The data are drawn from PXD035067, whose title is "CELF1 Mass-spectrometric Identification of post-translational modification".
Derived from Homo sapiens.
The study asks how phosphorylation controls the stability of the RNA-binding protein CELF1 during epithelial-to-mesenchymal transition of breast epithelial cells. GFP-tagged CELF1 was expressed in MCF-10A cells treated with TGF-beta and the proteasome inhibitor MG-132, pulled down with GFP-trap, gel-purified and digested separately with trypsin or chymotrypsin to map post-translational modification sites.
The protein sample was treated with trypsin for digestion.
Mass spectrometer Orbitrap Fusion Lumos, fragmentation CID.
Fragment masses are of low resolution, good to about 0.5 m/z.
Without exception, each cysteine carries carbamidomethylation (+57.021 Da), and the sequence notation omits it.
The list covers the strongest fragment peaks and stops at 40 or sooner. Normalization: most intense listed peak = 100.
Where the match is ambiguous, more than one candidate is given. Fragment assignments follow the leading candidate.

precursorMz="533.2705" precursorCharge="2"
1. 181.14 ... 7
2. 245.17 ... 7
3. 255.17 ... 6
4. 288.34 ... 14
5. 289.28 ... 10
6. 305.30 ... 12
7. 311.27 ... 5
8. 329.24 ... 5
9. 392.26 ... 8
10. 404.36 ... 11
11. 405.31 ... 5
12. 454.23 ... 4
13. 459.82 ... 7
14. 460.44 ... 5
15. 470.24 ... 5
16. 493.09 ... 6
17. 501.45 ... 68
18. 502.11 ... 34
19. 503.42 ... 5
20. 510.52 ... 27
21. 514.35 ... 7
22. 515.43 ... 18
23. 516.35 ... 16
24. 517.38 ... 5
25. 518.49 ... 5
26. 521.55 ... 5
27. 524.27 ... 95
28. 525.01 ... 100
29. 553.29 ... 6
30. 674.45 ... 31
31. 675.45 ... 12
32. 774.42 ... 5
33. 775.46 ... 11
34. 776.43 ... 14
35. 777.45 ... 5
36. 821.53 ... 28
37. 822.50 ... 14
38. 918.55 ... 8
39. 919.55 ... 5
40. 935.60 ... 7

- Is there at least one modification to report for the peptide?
  Yes, the peptide has oxidation on M1.

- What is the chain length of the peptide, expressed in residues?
  It has 10 residues.

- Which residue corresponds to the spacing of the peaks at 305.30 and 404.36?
  Gap 99.06: valine (V), residue mass 99.07.

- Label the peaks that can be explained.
  305.30: y3; 404.36: y4; 503.42: y5; 674.45: y7; 821.53: y8; 918.55: y9; 459.82: y9++; 245.17: b2; 392.26: b3; 524.27: prec-H2O++; 675.45: y7 13C; 822.50: y8 13C

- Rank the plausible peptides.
  1) M(ox)PFGNVVSAK - 99%

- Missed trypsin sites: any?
  No missed cleavages.

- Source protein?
  CUGBP Elav-like family member 1 (CELF1, Q92879), residues 422 to 431.

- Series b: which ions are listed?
  b2 and b3.

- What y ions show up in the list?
  y3, y4, y5, y7, y8 and y9.